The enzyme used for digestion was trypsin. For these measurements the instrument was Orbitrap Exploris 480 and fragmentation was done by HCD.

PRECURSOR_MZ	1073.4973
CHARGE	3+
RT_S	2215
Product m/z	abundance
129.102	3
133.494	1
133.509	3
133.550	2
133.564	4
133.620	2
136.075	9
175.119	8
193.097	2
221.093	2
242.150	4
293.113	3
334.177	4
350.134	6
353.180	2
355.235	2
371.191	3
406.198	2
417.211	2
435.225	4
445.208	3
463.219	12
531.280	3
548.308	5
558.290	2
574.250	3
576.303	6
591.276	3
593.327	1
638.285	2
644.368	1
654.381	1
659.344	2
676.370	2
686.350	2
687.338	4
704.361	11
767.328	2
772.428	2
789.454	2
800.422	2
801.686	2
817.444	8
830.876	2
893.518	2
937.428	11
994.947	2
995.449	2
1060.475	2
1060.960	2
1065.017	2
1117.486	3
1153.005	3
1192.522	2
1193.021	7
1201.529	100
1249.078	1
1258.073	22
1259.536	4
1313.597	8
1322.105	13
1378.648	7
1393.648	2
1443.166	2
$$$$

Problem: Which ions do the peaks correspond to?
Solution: {"y1": 175.119, "y5": 638.285, "y6": 767.328, "y14(2+)": 830.876, "y16(2+)": 937.428, "y17(2+)": 994.947, "y18(2+)": 1060.475, "y19(2+)": 1117.486, "y20(2+)": 1153.005, "y21(2+)": 1201.529, "y22(2+)": 1258.073, "y23(2+)": 1322.105, "y24(2+)": 1378.648, "y25(2+)": 1443.166, "b3": 334.177, "b4": 463.219, "b5": 576.303, "b6": 704.361, "b7": 817.444, "y21-18(2+)": 1192.522, "y21-17(2+)": 1193.021, "y22-18(2+)": 1249.078, "y23-17(2+)": 1313.597, "b4-18": 445.208, "b5-18": 558.290, "b6-18": 686.350, "b6-17": 687.338, "b7-17": 800.422, "a4": 435.225, "a5": 548.308, "a6": 676.370, "a7": 789.454, "internal-GY-28": 193.097, "internal-GY": 221.093, "internal-LQ": 242.150, "internal-YE": 293.113, "internal-GYE": 350.134, "internal-ELQ-18": 353.180, "internal-LQL": 355.235, "internal-ELQ": 371.191, "internal-YEL": 406.198, "imm. Y": 136.075, "y17(2+) M+1": 995.449}

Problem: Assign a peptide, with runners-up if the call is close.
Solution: LGYELQLPANMDNVAYYGRGPEENYADR
Confidence: high

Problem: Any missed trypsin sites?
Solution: Yes, 1; the enzyme did not cut after R19.